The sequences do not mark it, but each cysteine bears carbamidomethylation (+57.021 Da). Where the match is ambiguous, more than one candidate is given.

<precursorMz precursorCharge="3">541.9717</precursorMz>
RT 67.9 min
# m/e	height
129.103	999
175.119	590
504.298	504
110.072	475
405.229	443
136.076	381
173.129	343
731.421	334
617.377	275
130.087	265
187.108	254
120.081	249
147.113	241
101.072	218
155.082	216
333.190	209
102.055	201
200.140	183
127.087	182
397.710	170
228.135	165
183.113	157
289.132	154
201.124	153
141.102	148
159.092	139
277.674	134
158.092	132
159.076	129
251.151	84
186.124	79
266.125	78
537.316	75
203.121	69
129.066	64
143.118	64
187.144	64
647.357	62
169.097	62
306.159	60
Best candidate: TGKLHQEVNLVVMR - 0.99
Mods: none; Theoretical neutral mass: 1622.8926 Da; Precursor mass error: +0.4 ppm; Backbone bonds with an ion: 10 of 13; From protein: T-cell surface glycoprotein CD4 (CD4, P01730); Species: Homo sapiens; Measured neutral mass: 1622.893 Da
Peak assignments: 101.072 is Imm-Q; 102.055 is Imm-E; 110.072 is Imm-H; 158.092 is y1-17; 159.076 is b2; 175.119 is y1; 186.124 is GK internal; 200.140 is NL-28 internal; 203.121 is y3(2+); 228.135 is NL internal; 251.151 is LH internal; 266.125 is HQ internal; 289.132 is y2-17; 306.159 is y2; 333.190 is b6(2+); 397.710 is b7(2+); 405.229 is y3; 504.298 is y4; 537.316 is b5; 617.377 is y5; 647.357 is b6-18; 731.421 is y6

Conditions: The specimen is from Homo sapiens. Conditions of this sample: material: peripheral blood mononuclear cells; treatment: untreated control; extract: cytoplasmic proteins; method: LC-MS/MS, Q Exactive. Peptides were produced with trypsin as the protease. Ions fragmented via HCD.